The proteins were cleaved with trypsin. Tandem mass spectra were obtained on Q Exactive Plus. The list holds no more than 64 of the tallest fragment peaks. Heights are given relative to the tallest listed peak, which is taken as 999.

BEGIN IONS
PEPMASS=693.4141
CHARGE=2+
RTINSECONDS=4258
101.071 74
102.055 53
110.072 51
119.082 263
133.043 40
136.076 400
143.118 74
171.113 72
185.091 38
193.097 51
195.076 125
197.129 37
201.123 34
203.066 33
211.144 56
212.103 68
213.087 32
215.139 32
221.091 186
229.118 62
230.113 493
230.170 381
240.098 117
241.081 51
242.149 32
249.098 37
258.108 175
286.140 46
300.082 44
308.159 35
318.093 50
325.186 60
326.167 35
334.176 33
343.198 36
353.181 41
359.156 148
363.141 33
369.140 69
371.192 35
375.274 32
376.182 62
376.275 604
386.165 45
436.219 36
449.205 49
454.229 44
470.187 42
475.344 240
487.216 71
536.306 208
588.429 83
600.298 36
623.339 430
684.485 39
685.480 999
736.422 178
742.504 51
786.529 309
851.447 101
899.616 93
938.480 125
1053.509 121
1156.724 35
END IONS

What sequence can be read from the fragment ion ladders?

Taking the precursor at m/z 693.4141 with its charge of 2+, we get a neutral mass of 1384.814 Da.

y series (read from the C-terminus; start 19.018, water plus a proton):
y1 376.275: +357.257 = K(+229.16)
y2 475.344: +99.069 = V
y3 588.429: +113.085 = L/I
y4 685.480: +97.051 = P
y5 786.529: +101.049 = T
y6 899.616: +113.087 = L/I
From the final y ion to the whole peptide (MH+): 486.20 = a stretch that the mass alone does not identify

We read the b series from the N-terminus, starting from a proton (1.007):
b2 230.113: +229.106 = a mass that would fit Q + T
b3 359.156: +129.043 = E
b4 487.216: +128.060 = Q
b5 600.298: +113.082 = L/I

Reading, N- to C-terminus: [229.106]EQLTPLVK(+229.16) (unresolved stretches are given as masses). Mass does not tell L from I, so L stands for either.

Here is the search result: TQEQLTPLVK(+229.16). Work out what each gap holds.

229.106 Da is TQ, whose residues add up to 229.106.
Calculated mass 1384.813 Da; observed 1384.814 Da.

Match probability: 99%
Assigned peaks: y1 +K(+229.16) (376.28), y2 +V (475.34), y3 +L (588.43), y4 +P (685.48), y5 +T (786.53), y6 +L (899.62), b2 +TQ (230.11), b3 +E (359.16), b4 +Q (487.22), b5 +L (600.30), b2-H2O (212.10), b2-NH3 (213.09), b4-NH3 (470.19), int LT-H2O (197.13), int PL (211.14), int LT (215.14), int QE-H2O (240.10), int QL (242.15), int QE (258.11), int QLT-H2O (325.19), int QLT (343.20), int EQL-H2O (353.18), int EQL (371.19), int QEQ (386.17), Imm-Q (101.07), Imm-E (102.06), tag ion (230.17)